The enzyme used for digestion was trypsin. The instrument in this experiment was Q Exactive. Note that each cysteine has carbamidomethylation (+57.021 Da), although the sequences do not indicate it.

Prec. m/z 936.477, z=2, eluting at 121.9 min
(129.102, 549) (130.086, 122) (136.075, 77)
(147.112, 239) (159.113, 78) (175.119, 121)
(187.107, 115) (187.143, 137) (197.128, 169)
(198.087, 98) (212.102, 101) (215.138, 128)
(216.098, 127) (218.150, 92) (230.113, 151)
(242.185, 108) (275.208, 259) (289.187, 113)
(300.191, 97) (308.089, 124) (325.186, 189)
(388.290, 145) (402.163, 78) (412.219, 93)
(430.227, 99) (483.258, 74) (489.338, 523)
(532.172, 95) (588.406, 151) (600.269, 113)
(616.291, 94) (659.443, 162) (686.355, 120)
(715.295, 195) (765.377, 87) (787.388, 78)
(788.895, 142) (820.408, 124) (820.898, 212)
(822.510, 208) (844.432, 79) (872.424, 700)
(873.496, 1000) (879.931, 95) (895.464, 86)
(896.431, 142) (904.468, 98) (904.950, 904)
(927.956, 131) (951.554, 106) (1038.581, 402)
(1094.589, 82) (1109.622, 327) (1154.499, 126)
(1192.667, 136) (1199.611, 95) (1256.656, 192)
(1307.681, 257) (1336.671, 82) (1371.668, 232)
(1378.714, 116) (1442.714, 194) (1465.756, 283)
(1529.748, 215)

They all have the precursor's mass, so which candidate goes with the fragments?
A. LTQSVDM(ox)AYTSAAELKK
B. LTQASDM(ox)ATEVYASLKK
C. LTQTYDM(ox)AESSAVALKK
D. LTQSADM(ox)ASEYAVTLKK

D, peptide LTQSADM(ox)ASEYAVTLKK. Matched ions (b and y): 9 for A, 13 for B, 7 for C and 19 for D.

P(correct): 99%
Fragment assignments:
y1-H2O 129.102
y1-NH3 130.086
imm. Y 136.075
y1 147.112
a2 187.143
b2-H2O 197.128
int(QS-H2O) 198.087
int(TQ-H2O) 212.102
b2 215.138
int(QS) 216.098
int(TQ) 230.113
int(LK) 242.185
y2 275.208
b3-H2O 325.186
y3 388.290
int(QSAD) 402.163
b4-H2O 412.219
b4 430.227
b5-H2O 483.258
y4 489.338
y5 588.406
b6 616.291
y6 659.443
y14^2 765.377
y15-H2O^2 820.408
y15-NH3^2 820.898
y7 822.510
y16^2 879.931
prec-CH4SO^2 904.468
prec-NH3^2 927.956
y8 951.554
y9 1038.581
y10 1109.622
y11 1256.656
y12-CH4SO 1307.681
y12 1371.668
y13-CH4SO 1378.714
y13 1442.714
y14-CH4SO 1465.756
y14 1529.748